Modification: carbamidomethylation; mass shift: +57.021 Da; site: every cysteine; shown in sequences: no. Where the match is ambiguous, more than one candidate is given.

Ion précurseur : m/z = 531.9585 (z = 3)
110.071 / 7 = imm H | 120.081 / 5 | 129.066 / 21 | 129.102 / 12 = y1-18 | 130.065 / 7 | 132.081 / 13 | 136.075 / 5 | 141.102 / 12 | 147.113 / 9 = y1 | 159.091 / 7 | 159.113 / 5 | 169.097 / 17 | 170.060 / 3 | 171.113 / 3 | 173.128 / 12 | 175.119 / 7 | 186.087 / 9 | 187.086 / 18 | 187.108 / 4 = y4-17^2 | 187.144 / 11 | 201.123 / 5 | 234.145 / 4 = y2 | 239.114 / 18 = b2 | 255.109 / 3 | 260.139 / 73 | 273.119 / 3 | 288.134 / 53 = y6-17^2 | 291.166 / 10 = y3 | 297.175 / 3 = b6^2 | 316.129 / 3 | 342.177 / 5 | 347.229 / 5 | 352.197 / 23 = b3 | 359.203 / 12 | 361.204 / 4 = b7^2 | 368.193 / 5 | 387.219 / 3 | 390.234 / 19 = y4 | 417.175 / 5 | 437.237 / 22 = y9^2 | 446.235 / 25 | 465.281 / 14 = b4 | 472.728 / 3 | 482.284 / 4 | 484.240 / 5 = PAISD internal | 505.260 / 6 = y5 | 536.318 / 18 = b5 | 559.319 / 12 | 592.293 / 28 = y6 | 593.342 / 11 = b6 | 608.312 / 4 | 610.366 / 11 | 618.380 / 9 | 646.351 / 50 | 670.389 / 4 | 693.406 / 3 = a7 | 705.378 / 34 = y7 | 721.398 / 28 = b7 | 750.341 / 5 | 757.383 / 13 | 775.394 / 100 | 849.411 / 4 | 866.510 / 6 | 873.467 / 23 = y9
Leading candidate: THILAGQPAISDVGSK (0.99)
Backbone bonds with an ion: 13 of 15
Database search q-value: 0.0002
Order taken from the database: T1-H2, P8-A9
Apparently also in the isolation window: TWESLSPSR/2 at m/z 531.76, with y1 175.119; y3 359.203; b3 417.175; y4 446.235; y5 559.319; y6 646.351; y7 775.394

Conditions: Source organism: Phaffia rhodozyma. The study asks how the E3 ubiquitin ligase PTR1 regulates carotenoid, sterol and lipid metabolism in the astaxanthin-producing yeast Xanthophyllomyces dendrorhous. Ubiquitinated peptides from wild-type strain CBS 6938 cells were compared with those from a PTR1-disrupted mutant. Experimental condition: strain: CBS 6938; material: cells; time: 12 h culture; extract: K-ε-GG ubiquitin remnant peptide enrichment. Digestion protease: trypsin. The instrument in this experiment was Q Exactive HF-X; ions were fragmented by HCD.